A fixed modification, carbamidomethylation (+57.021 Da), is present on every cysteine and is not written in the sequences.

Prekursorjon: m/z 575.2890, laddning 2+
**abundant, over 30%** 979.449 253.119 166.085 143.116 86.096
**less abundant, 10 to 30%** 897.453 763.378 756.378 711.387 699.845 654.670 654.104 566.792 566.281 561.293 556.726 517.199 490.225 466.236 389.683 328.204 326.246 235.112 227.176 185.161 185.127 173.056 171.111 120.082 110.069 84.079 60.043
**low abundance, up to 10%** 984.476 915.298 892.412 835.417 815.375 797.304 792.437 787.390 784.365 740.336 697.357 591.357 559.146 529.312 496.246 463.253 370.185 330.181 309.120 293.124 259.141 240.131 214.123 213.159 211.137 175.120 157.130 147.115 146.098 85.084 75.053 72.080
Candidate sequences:
1. GLSEYHPISF - fairly confident, 90%
Modifications: none
Theoretical neutral mass: 1148.5502 Da
Precursor error: +11.5 ppm
Share of listed intensity explained: 53%
Backbone bonds with an ion: 7 of 9
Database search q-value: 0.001
Order taken from the database: G1-L2, Y5-H6
Ion assignments: 143.116 a2, 86.096 immonium L/I, 166.085 y1, 253.119 y2, 979.449 y8, 517.199 int(SEYH), 171.111 b2, 60.043 immonium S, 110.069 immonium H, 490.225 y8^2, 566.281 precursor-H2O^2, 897.453 b8, 763.378 y6, 120.082 immonium F, 984.476 b9, 892.412 y7, 463.253 y4, 784.365 b7, 240.131 b3-H2O

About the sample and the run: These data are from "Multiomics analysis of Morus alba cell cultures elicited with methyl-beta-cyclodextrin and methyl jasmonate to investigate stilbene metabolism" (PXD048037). The sample was taken from Morus alba. Lyophilized cells washed, phenol protein extraction, methanol/ammonium acetate precipitation, trypsin digestion, C18 cleanup; Agilent 1290 UHPLC with AdvanceBio Peptide mapping column, 3-40% ACN gradient, 6550 iFunnel Q-TOF, Auto MS/MS top 20, label-free. Sample details: material: suspension culture cells; extract: total protein, phenol extraction, tryptic digest; treatment: control (unelicited); time: 72 h. Enzyme: trypsin. Recorded with CID fragmentation (instrument: 6550 iFunnel Q-TOF LC/MS).